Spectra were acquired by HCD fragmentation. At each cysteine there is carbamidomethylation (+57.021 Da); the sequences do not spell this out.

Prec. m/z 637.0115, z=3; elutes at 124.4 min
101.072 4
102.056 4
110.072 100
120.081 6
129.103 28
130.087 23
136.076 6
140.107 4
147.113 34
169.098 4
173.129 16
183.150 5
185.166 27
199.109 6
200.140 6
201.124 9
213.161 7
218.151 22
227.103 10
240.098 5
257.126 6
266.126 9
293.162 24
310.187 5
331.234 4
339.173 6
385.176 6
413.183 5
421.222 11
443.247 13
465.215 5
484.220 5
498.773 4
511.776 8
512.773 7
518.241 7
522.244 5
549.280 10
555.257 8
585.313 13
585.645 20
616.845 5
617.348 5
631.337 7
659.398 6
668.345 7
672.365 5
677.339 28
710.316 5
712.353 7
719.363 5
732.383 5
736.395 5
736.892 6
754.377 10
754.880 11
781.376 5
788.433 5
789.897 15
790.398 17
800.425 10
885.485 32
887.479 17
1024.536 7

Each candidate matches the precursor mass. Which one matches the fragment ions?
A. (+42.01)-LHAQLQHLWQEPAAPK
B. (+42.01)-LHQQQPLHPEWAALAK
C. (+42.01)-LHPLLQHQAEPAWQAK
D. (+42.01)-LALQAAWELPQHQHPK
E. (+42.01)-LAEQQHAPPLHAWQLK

Candidate B. The counts of b and y ions that match are 3 for A, 18 for B, 3 for C, 1 for D and 2 for E.

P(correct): 99%
Fragment ions:
147.113	y1
218.151	y2
331.234	y3
788.433	y7
885.485	y8
443.247	y8++
511.776	y9++
616.845	y11++
585.313	y15+++
293.162	b2
421.222	b3
549.280	b4
677.339	b5
339.173	b5++
887.479	b7
1024.536	b8
512.773	b8++
754.377	b12++
789.897	b13++
129.103	y1-H2O
130.087	y1-NH3
200.140	y2-H2O
201.124	y2-NH3
672.365	y12-NH3++
736.395	y13-NH3++
800.425	y14-NH3++
631.337	precursor-NH3+++
199.109	internal PE-CO
227.103	internal PE
257.126	internal QQ
266.126	internal HQ
413.183	internal PEW
484.220	internal PEWA
522.244	internal HQQQ
555.257	internal PEWAA
668.345	internal PEWAAL
101.072	immonium Q
102.056	immonium E
110.072	immonium H
585.645	y15+++ 13C
617.348	y11++ 13C
736.892	y13-NH3++ 13C
754.880	b12++ 13C
790.398	b13++ 13C